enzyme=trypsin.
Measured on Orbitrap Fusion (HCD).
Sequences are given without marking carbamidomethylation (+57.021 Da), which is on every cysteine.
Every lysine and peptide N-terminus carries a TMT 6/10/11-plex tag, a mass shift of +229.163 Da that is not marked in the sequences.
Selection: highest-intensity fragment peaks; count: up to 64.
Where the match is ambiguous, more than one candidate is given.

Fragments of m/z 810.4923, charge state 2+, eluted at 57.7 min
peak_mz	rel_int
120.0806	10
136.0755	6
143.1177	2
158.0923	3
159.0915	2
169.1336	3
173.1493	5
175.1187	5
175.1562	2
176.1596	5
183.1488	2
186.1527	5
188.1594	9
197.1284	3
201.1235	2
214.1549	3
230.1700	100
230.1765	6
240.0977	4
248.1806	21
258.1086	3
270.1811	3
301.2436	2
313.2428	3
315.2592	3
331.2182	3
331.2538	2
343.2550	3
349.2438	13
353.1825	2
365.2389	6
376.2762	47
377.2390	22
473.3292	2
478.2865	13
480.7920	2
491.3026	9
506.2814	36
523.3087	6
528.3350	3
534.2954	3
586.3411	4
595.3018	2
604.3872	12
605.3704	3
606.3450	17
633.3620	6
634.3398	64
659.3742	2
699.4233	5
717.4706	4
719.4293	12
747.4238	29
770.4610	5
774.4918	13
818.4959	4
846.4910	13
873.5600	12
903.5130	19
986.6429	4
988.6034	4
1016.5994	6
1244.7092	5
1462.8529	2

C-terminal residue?
Lysine (K)

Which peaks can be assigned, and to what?
- 376.2762: y1 +K
- 491.3026: y2 +D
- 604.3872: y3 +L
- 717.4706: y4 +I
- 774.4918: y5 +G
- 873.5600: y6 +V
- 986.6429: y7 +I
- 377.2390: b1 +F
- 506.2814: b2 +E
- 634.3398: b3 +Q
- 747.4238: b4 +I
- 846.4910: b5 +V
- 903.5130: b6 +G
- 1016.5994: b7 +I
- 1244.7092: b9 +LD
- 349.2438: a1
- 478.2865: a2
- 606.3450: a3
- 719.4293: a4
- 818.4959: a5
- 988.6034: a7
- 240.0977: internal EQ-H2O
- 258.1086: internal EQ
- 270.1811: internal IVG
- 120.0806: F immonium
- 230.1700: intact tag

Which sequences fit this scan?
FEQIVGILDK
Confidence in the match: near certain, 99%
Other possibilities: none in contention

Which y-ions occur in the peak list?
y1, y2, y3, y4, y5, y6 and y7.

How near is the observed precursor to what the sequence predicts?
Theoretical m/z 810.4923; mass error 0.0 ppm.